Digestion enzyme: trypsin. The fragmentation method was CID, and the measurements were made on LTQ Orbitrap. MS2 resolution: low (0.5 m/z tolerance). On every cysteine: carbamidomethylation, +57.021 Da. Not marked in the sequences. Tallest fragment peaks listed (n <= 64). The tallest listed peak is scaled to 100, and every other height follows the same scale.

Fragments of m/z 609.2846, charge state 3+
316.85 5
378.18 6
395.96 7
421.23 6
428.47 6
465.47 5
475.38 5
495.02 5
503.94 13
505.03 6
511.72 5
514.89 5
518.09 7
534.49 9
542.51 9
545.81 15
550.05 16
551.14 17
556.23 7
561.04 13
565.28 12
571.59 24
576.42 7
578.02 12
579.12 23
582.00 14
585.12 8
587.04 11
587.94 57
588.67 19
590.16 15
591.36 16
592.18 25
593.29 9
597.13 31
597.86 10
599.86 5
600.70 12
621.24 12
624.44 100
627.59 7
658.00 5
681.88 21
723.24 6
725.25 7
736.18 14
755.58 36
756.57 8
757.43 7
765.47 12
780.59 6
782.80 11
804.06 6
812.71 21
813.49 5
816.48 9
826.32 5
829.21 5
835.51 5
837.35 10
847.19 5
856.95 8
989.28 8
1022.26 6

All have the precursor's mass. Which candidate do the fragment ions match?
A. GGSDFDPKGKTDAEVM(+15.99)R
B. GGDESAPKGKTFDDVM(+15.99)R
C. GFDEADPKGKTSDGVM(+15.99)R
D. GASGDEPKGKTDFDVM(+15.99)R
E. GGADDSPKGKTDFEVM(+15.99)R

Candidate A.

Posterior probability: 0.99
Peak labels: 421.23 = y3; 550.05 = y4; 621.24 = y5; 736.18 = y6; 837.35 = y7; 1022.26 = y9; 511.72 = y9++; 624.44 = y11++; 681.88 = y12++; 755.58 = y13++; 503.94 = y13+++; 812.71 = y14++; 542.51 = y14+++; 579.12 = b6; 989.28 = b10; 545.81 = b11++; 826.32 = b16++; 561.04 = b6-H2O; 551.14 = a6 or b16+++